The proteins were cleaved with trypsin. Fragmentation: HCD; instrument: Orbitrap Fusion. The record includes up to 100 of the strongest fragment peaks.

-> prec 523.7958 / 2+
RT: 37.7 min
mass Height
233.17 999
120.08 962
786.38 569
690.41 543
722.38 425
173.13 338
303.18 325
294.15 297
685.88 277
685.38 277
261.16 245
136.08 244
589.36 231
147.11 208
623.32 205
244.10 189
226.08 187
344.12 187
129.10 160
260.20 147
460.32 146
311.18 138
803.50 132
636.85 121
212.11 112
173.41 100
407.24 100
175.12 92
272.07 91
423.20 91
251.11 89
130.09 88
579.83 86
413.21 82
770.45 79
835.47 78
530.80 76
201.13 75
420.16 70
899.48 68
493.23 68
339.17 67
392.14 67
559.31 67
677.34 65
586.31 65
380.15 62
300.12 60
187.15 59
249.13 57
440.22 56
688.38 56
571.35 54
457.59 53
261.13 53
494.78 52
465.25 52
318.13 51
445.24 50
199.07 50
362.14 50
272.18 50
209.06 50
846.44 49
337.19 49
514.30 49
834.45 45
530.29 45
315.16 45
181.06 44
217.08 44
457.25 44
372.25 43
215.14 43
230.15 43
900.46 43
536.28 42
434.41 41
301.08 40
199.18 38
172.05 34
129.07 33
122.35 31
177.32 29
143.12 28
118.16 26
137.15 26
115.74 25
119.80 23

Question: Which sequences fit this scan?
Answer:
* ENLTESLLK - near certain

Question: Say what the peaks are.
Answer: 129.10: y1-H2O | 130.09: y1-NH3 | 147.11: y1 | 226.08: b2-H2O | 244.10: b2 | 260.20: y2 | 339.17: b3-H2O | 440.22: b4-H2O | 460.32: y4 | 571.35: y5-H2O | 589.36: y5 | 690.41: y6 | 803.50: y7
Likely interfering peptide: FLYSELM[+15.9949]K [z=2] - 261.16: b2 | 294.15: y2 | 407.24: y3 | 536.28: y4 | 623.32: y5 | 786.38: y6